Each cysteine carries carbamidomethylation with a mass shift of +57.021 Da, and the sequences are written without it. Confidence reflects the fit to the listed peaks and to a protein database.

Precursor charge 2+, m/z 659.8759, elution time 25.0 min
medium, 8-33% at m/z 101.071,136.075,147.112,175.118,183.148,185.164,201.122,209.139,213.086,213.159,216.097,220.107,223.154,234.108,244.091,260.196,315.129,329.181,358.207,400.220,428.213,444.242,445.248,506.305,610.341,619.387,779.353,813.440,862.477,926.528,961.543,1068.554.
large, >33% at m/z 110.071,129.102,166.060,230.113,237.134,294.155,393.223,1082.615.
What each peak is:
110.071: imm H
185.164: int VI-CO
209.139: a2
213.086: y2-NH3
213.159: int VI
230.113: y2
237.134: b2
244.091: int EGG
294.155: b3
358.207: y3
393.223: b4
506.305: b5
610.341: y12++
619.387: b6
813.440: y8
862.477: b9
926.528: y9
961.543: b10
1082.615: y11
First choice: VHGVILEGGVKPN
Posterior probability: 99%
Other contenders: nothing close
Modified residues: none | Elemental formula: C59H99N17O17 | Calculated mass: 1317.7405 Da | Error: -2.5 ppm | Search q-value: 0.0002 | Protein: Peptidase M20 domain-containing protein 2 (LOC116304721, A0A6P8IWG2) | Residues: 220-232 | Order not fixed by the main ion series: E7-G9, P12-N13

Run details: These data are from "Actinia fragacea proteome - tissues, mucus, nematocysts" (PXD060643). The sample analysed here came from Actinia fragacea. Experimental condition: extract: SDT buffer protein extract, trypsin digest. Protease used: trypsin. Note that the instrument was Q Exactive HF.